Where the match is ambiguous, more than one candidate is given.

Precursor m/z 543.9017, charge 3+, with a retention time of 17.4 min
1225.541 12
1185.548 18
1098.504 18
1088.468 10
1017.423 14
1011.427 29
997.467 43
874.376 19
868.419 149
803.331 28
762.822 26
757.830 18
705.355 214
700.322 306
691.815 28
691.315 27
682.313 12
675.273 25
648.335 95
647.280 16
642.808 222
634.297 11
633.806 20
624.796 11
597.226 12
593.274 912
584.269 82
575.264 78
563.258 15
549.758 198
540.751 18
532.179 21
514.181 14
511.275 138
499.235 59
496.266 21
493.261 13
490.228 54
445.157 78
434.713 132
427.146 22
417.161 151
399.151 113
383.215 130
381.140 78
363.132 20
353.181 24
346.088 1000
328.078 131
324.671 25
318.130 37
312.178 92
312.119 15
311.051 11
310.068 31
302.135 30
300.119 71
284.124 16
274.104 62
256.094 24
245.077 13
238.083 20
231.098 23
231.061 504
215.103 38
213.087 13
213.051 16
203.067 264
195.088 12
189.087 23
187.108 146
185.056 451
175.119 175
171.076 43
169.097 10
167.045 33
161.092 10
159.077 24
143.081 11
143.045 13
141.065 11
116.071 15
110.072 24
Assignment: DDDVSTEYGHQAHR
Confidence in the match: almost certain, 99%
Chemical formula: C66H96N22O27
Calculated mass: 1628.6815 Da
Explained intensity: 82%
Bonds covered: 13 of 13
Protein's organism: Homo sapiens
Precursor neutral mass: 1628.683 Da
Stretches of unproven order: none
Labelled peaks: H immonium (110.07), internal-ST-CO (161.09), internal-VS-H2O (169.10), internal-ST-H2O (171.08), y1+ (175.12), internal-VS (187.11), internal-ST (189.09), internal-GH (195.09), a2+ (203.07), b2-H2O+ (213.05), internal-TE-H2O (213.09), internal-DV (215.10), b2+ (231.06), internal-TE (231.10), internal-DVS-H2O (284.12), internal-STE-H2O (300.12), internal-DVS (302.14), y2+ (312.18), internal-STE (318.13), y5++ (324.67), b3-H2O+ (328.08), b3+ (346.09), y6++ (353.18), y3+ (383.22), a4+ (417.16), b4-H2O+ (427.15), y7++ (434.71), b4+ (445.16), y8-H2O++ (490.23), y4-H2O+ (493.26), y8++ (499.24), y4+ (511.28), b5-H2O+ (514.18), y9-H2O++ (540.75), y9++ (549.76), y10-H2O++ (584.27), y10++ (593.27), y11-H2O++ (633.81), y11-NH3++ (634.30), y11++ (642.81), y5+ (648.34), y12-H2O++ (691.32), y12-NH3++ (691.82), y12++ (700.32), y6+ (705.36), y13++ (757.83), y7+ (868.42), y8+ (997.47), y9+ (1098.50), y10+ (1185.55)

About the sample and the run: Species sampled: Homo sapiens. For these spectra the fragmentation method was HCD.